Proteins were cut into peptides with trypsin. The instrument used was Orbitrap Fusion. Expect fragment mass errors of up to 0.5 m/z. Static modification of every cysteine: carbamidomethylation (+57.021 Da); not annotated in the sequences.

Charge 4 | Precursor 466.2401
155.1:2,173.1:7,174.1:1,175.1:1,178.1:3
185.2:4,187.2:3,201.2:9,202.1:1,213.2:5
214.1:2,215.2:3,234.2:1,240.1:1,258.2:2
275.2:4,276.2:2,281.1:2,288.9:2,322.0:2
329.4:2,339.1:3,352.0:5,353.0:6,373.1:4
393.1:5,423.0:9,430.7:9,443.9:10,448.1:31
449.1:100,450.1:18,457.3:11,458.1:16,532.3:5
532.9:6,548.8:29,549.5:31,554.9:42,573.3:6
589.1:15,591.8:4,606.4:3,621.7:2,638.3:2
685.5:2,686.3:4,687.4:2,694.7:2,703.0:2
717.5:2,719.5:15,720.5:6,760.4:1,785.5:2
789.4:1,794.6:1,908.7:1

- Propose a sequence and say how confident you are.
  {"AEQEDIIEKTESVDKK": "99%"}

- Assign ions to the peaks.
  a2 173.1 | b2 201.2 | y2 275.2 | y11+++ 430.7 | b4 458.1 | y9++ 532.3 | y14-H2O+++ 548.8 | y14+++ 554.9 | b5 573.3 | y10++ 589.1 | b6 686.3 | y12++ 703.0

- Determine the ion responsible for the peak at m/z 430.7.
  The identity of the m/z 430.7 peak is y11+++: the last 11 residues (IIEKTESVDKK), charge 3+.

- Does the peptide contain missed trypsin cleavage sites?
  2 left uncut: after K9 and K15.

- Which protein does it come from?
  SWI/SNF complex subunit SWI3 (SWI3, P32591), residues 245 to 260.